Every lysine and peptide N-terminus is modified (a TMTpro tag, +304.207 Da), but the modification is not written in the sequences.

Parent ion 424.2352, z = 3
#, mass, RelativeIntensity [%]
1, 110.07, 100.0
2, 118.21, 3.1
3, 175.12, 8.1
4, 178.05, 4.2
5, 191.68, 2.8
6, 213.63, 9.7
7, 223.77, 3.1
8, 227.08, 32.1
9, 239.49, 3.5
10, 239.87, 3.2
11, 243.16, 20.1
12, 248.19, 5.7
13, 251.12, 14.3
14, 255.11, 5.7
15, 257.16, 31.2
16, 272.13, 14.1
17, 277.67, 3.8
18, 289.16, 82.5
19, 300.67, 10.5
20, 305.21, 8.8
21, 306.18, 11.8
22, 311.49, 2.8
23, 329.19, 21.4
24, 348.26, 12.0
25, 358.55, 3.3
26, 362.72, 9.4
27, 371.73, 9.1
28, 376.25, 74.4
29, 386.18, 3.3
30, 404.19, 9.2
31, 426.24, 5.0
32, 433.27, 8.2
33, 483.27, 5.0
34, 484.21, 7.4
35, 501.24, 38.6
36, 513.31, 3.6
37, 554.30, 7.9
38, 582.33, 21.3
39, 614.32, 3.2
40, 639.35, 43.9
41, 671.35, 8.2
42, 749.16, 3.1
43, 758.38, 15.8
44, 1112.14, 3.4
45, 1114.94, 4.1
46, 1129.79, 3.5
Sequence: AHSGLPDNR
P(correct): 90%
Formula: C47[13C]7H88N16[15N]2O17 | Theoretical neutral mass: 1269.6750 Da | Error: +6.9 ppm | Matched intensity: 75% | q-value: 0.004 | Neutral mass: 1269.684 Da
Annotated peaks: y1 = 175.12; y2 = 289.16; y3 = 404.19; y4 = 501.24; y4^2+ = 251.12; y5 = 614.32; y6 = 671.35; y7 = 758.38; b1 = 376.25; b2 = 513.31; b2^2+ = 257.16; b3^2+ = 300.67; b4^2+ = 329.19; y2-NH3 = 272.13; y3-H2O = 386.18; y4-NH3 = 484.21; b3-H2O = 582.33; b4-H2O = 639.35; a1 = 348.26; immonium H = 110.07; whole tag = 305.21

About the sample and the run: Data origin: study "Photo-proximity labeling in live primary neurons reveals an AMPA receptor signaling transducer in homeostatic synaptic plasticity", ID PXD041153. Sample conditions: organism: Rattus norvegicus; material: primary neurons. Proteolysis: trypsin. Recorded on Orbitrap Exploris 480. Multiply charged fragments may be listed at their singly charged m/z, since the data were charge-deconvoluted.